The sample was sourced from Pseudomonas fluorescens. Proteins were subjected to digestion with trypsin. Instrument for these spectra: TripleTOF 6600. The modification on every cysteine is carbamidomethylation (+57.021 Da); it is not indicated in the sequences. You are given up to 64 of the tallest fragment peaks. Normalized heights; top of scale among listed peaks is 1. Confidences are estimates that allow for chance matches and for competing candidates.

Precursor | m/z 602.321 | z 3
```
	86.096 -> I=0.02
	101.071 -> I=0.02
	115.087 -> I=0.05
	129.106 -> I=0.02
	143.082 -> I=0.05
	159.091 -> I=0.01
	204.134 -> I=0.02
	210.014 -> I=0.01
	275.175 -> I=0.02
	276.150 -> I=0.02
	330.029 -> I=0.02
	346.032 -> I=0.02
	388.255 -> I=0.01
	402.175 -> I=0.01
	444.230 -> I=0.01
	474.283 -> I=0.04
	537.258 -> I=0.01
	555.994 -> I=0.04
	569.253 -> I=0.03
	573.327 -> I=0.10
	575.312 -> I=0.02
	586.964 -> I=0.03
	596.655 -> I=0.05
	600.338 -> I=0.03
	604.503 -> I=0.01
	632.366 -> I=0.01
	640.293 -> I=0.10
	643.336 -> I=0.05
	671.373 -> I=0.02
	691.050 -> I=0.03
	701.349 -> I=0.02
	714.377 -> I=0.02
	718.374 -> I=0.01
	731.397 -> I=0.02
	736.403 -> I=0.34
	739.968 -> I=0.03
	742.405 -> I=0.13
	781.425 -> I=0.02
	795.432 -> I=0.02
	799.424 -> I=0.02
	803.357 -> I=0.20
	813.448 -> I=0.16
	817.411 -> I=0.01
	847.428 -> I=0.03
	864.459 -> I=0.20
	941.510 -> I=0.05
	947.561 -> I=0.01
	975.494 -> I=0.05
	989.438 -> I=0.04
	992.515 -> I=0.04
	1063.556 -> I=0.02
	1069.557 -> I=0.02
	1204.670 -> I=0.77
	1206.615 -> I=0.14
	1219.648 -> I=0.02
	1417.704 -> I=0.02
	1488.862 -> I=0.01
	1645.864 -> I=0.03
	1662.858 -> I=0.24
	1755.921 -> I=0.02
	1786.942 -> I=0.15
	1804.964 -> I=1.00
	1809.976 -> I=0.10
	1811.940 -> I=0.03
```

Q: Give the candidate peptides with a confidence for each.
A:
  AATDKVGVAQQYNALAGK	99%

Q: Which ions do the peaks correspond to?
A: prec = 1804.964, y7 = 736.403, y16 = 1662.858, y8 = 864.459, b9 = 813.448, b8 = 742.405, y6 = 573.327, prec-17(3+) = 596.655, b10 = 941.510, b2 = 143.082, a2 = 115.087, b7 = 643.336, y9-17 = 975.494, y9 = 992.515, y8-17 = 847.428, y16-17 = 1645.864, y3 = 275.175, b14 = 1417.704, imm. L/I = 86.096, y12 = 1219.648, y2 = 204.134, b11 = 1069.557, imm. Q = 101.071, y10 = 1063.556, b9-18 = 795.432, y15(2+) = 781.425, y4 = 388.255

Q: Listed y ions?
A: y2, y3, y4, y6, y7, y8, y9, y10, y12, y15 and y16.